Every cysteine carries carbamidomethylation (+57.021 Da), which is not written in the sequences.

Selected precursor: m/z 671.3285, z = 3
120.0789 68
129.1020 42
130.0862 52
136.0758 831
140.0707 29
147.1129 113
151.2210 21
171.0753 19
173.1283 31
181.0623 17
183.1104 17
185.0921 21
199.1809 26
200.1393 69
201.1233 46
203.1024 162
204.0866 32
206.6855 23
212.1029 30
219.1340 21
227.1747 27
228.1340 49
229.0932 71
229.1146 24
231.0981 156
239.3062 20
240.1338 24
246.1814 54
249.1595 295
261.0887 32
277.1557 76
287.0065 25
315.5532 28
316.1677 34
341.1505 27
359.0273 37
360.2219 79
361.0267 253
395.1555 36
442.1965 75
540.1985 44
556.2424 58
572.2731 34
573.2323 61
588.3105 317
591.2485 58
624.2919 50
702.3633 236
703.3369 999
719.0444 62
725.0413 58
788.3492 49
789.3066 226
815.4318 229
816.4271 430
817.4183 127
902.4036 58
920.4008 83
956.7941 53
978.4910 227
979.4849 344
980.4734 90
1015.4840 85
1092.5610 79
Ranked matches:
  TEGTAMESLLYLN(+0.98)NNNVK, probability 0.90
Mods: deamidation on N13 | Molecular formula: C85H138N22O32S | Monoisotopic mass: 2010.9568 Da | Share of listed intensity explained: 72% | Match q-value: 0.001 | From protein: Merozoite surface protein P92 (PF92, Q8ID66) | Position in protein: 659-676 | Protein's organism: Plasmodium falciparum | Precursor neutral mass: 2010.964 Da
Peaks accounted for: 703.34 -> y6; 136.08 -> imm. Y; 816.43 -> y7; 979.48 -> y8; 588.31 -> y5; 249.16 -> int LY-CO; 702.36 -> y12-H2O++; 789.31 -> b8-H2O; 203.10 -> a2; 231.10 -> b2; 147.11 -> y1; 1015.48 -> b10-H2O; 920.40 -> b9; 360.22 -> y3; 1092.56 -> y9; 277.16 -> int LY; 442.20 -> b5-H2O; 229.09 -> int NN; 573.23 -> b6-H2O; 591.25 -> b6; 902.40 -> b9-H2O; 246.18 -> y2; 130.09 -> y1-NH3; 201.12 -> int SL; 129.10 -> y1-H2O; 261.09 -> int ME; 173.13 -> int SL-CO; 227.17 -> int LL; 199.18 -> int LL-CO

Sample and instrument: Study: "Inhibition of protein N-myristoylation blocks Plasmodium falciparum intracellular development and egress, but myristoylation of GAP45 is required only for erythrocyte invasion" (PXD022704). The sample derives from Plasmodium falciparum 3D7. Experimental condition: strain: 3D7; material: schizont-stage parasites (saponin-lysed infected erythrocytes); treatment: vehicle (DMSO); time: 11 hours labelling, 34 to 45 hours post-invasion; medium: RPMI 1640 with Albumax II; extract: YnMyr-labelled proteins, neutravidin enriched. Peptides were generated by digestion with trypsin. For these measurements the instrument was Q Exactive.